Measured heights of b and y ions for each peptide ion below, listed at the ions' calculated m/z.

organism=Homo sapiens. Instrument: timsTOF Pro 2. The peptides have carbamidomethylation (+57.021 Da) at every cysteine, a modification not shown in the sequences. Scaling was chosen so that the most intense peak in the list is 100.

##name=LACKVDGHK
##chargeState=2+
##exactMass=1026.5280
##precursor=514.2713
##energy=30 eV
* (341.193, 9) (y3)
* (345.159, 10) (b3)
* (555.289, 26) (y5)
* (572.323, 23) (b5)
* (683.383, 100) (y6)
* (687.349, 29) (b6)
* (843.414, 19) (y7)
$$$$

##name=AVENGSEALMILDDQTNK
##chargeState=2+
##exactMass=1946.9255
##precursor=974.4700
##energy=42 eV
* (261.156, 41) (y2)
* (300.155, 75) (b3)
* (362.203, 11) (y3)
* (414.198, 60) (b4)
* (471.220, 43) (b5)
* (490.262, 41) (y4)
* (558.252, 12) (b6)
* (605.289, 11) (y5)
* (687.294, 47) (b7)
* (720.316, 72) (y6)
* (758.332, 22) (b8)
* (833.400, 19) (y7)
* (871.416, 100) (b9)
* (946.484, 53) (y8)
* (1002.456, 85) (b10)
* (1077.525, 45) (y9)
* (1115.540, 38) (b11)
* (1190.609, 48) (y10)
* (1228.624, 20) (b12)
* (1261.646, 23) (y11)
* (1343.651, 25) (b13)
* (1390.688, 50) (y12)
* (1477.720, 22) (y13)
* (1586.737, 10) (b15)
* (1648.785, 47) (y15)
$$$$

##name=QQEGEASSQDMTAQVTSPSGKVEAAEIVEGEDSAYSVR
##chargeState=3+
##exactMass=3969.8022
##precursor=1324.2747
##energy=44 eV
* (361.219, 86) (y3)
* (524.283, 92) (y4)
* (682.352, 98) (y6)
* (730.300, 46) (b7)
* (797.379, 56) (y7)
* (1060.418, 100) (b10)
* (1097.037, 48) (y21²⁺)
* (1112.485, 22) (y10)
* (1124.013, 20) (b22²⁺)
* (1188.535, 86) (b23²⁺)
* (1240.611, 24) (y24²⁺)
* (1324.093, 20) (b26²⁺)
* (1324.638, 96) (y12)
* (1390.683, 20) (y27²⁺)
* (1456.203, 60) (y28²⁺)
* (1691.718, 22) (b16)
$$$$

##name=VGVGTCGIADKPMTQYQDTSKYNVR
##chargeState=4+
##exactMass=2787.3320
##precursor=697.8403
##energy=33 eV
* (388.230, 29) (y3)
* (414.235, 38) (b5)
* (434.238, 100) (y7²⁺)
* (491.751, 71) (y8²⁺)
* (551.294, 58) (y4)
* (555.781, 31) (y9²⁺)
* (578.295, 23) (b12²⁺)
* (637.312, 75) (y10²⁺)
* (679.389, 19) (y5)
* (701.341, 46) (y11²⁺)
* (751.865, 41) (y12²⁺)
* (766.421, 50) (y6)
* (865.912, 10) (y14²⁺)
* (867.468, 31) (y7)
* (929.959, 23) (y15²⁺)
* (930.435, 32) (b10)
* (961.443, 22) (b18²⁺)
* (982.495, 11) (y8)
* (987.473, 56) (y16²⁺)
* (1022.991, 50) (y17²⁺)
* (1079.533, 27) (y18²⁺)
* (1108.044, 46) (y19²⁺)
* (1110.554, 21) (y9)
* (1188.060, 20) (y20²⁺)
* (1258.083, 67) (b23²⁺)
* (1267.094, 10) (y22²⁺)
* (1273.617, 21) (y10)
* (1401.676, 11) (y11)
$$$$

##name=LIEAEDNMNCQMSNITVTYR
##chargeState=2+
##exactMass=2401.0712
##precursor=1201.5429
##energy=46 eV
* (338.182, 25) (y2)
* (356.218, 19) (b3)
* (427.255, 19) (b4)
* (439.230, 100) (y3)
* (538.298, 31) (y4)
* (556.298, 41) (b5)
* (639.346, 92) (y5)
* (671.325, 19) (b6)
* (752.430, 4) (y6)
* (785.368, 6) (b7)
* (866.473, 21) (y7)
* (916.408, 15) (b8)
* (953.505, 13) (y8)
* (1030.451, 10) (b9)
* (1084.546, 4) (y9)
* (1190.482, 4) (b10)
* (1212.604, 17) (y10)
* (1318.540, 12) (b11)
* (1372.635, 14) (y11)
* (1449.581, 10) (b12)
* (1486.678, 33) (y12)
* (1617.718, 4) (y13)
* (1650.656, 4) (b14)
$$$$

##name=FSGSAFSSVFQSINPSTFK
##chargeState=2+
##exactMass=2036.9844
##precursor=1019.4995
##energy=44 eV
* (294.181, 59) (y2)
* (379.161, 14) (b4)
* (450.198, 15) (b5)
* (482.261, 47) (y4)
* (579.314, 100) (y5)
* (684.299, 70) (b7)
* (693.357, 34) (y6)
* (771.331, 84) (b8)
* (870.399, 74) (b9)
* (893.473, 42) (y8)
* (1017.468, 14) (b10)
* (1021.531, 14) (y9)
* (1145.526, 77) (b11)
* (1168.600, 62) (y10)
* (1232.558, 71) (b12)
* (1354.700, 66) (y12)
* (1441.732, 14) (y13)
* (1588.801, 32) (y14)
$$$$

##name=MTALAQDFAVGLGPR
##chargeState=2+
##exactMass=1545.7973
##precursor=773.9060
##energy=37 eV
* (304.133, 14) (b3)
* (329.193, 46) (y3)
* (417.217, 12) (b4)
* (442.277, 66) (y4)
* (488.254, 87) (b5)
* (499.299, 93) (y5)
* (598.367, 61) (y6)
* (616.312, 14) (b6)
* (669.404, 63) (y7)
* (816.473, 33) (y8)
* (878.408, 23) (b8)
* (931.500, 100) (y9)
* (1059.558, 85) (y10)
* (1105.535, 24) (b11)
* (1130.595, 81) (y11)
* (1218.619, 27) (b12)
* (1243.679, 49) (y12)
* (1314.716, 12) (y13)
* (1415.764, 12) (y14)
$$$$

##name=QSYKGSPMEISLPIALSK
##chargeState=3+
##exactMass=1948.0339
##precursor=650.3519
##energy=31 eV
* (314.705, 11) (y6²⁺)
* (347.229, 40) (y3)
* (374.685, 58) (b7²⁺)
* (418.266, 100) (y4)
* (440.205, 22) (b8²⁺)
* (504.726, 57) (b9²⁺)
* (628.403, 71) (y6)
* (741.487, 35) (y7)
* (828.519, 44) (y8)
* (879.403, 21) (b8)
* (941.603, 58) (y9)
* (1008.445, 34) (b9)
* (1070.646, 11) (y10)
$$$$

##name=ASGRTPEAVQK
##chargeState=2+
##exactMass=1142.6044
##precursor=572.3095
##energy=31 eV
* (275.171, 36) (y2)
* (372.199, 35) (b4)
* (374.240, 11) (y3)
* (445.277, 11) (y4)
* (671.372, 21) (y6)
* (699.342, 65) (b7)
* (770.379, 100) (b8)
* (869.448, 39) (b9)
* (997.506, 54) (b10)
$$$$

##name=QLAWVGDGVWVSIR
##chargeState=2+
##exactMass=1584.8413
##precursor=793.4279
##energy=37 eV
* (242.150, 34) (b2)
* (313.187, 88) (b3)
* (375.235, 100) (y3)
* (474.303, 44) (y4)
* (598.335, 17) (b5)
* (660.383, 17) (y5)
* (816.473, 17) (y7)
* (931.500, 59) (y8)
* (988.521, 86) (y9)
* (1087.589, 22) (y10)
* (1273.669, 19) (y11)
* (1344.706, 71) (y12)
$$$$

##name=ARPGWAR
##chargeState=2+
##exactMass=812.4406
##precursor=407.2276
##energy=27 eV
* (246.156, 2) (y2)
* (382.220, 9) (b4)
* (432.235, 9) (y3)
* (489.257, 23) (y4)
* (568.299, 13) (b5)
* (586.310, 100) (y5)
* (639.336, 10) (b6)
$$$$

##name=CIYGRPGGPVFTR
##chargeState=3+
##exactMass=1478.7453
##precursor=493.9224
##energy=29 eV
* (415.730, 42) (y8²⁺)
* (522.291, 47) (y10²⁺)
* (522.303, 31) (y4)
* (603.823, 100) (y11²⁺)
* (676.378, 24) (y6)
* (733.399, 20) (y7)
* (830.452, 49) (y8)
$$$$

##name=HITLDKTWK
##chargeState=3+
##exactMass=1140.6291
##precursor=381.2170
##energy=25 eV
* (251.150, 43) (b2)
* (333.192, 100) (y2)
* (339.184, 50) (y5²⁺)
* (352.198, 95) (b3)
* (434.240, 58) (y3)
* (465.282, 29) (b4)
* (562.335, 21) (y4)
* (580.309, 22) (b5)
* (677.362, 32) (y5)
* (708.404, 19) (b6)
$$$$